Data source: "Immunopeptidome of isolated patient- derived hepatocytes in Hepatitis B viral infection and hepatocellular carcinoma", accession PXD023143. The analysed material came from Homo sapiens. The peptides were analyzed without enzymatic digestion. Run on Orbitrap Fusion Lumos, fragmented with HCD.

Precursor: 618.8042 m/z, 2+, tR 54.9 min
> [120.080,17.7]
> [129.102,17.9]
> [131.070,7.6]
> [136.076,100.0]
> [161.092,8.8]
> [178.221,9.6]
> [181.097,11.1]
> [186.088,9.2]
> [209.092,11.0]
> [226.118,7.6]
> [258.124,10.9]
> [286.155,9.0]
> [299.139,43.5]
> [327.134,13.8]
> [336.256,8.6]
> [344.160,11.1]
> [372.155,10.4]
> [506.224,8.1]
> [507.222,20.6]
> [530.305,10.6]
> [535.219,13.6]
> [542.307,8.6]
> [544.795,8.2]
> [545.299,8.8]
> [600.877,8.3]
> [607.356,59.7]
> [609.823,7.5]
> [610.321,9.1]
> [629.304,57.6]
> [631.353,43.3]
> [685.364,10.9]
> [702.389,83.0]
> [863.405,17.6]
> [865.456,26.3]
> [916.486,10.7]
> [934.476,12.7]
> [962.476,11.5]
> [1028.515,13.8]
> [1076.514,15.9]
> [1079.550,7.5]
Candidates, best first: {"[Gln->pyro-Glu]-QPYYATRVNAA": "high"}
Chemical formula: C56H81N15O17; Share of listed intensity explained: 64%; Bonds covered: 8 of 10; Precursor neutral mass: 1235.594 Da
Fragment matches: Imm-Y (136.076) | y2+ (161.092) | a2+ (181.097) | internal NA (186.088) | b2+ (209.092) | internal YY-CO (299.139) | internal YY (327.134) | a3+ (344.160) | b3+ (372.155) | a4+ (507.222) | y5+ (530.305) | b4+ (535.219) | y6+ (631.353) | y7-NH3+ (685.364) | y7+ (702.389) | b7+ (863.405) | y8+ (865.456) | a8+ (934.476) | b8+ (962.476) | y9+ (1028.515) | b9+ (1076.514)
Probable second peptide in the scan: RYPPDIRATF, charge 2, m/z 618.33; its peaks: y5+ (607.356) | b5+ (629.304) | y8+ (916.486) | y9+ (1079.550)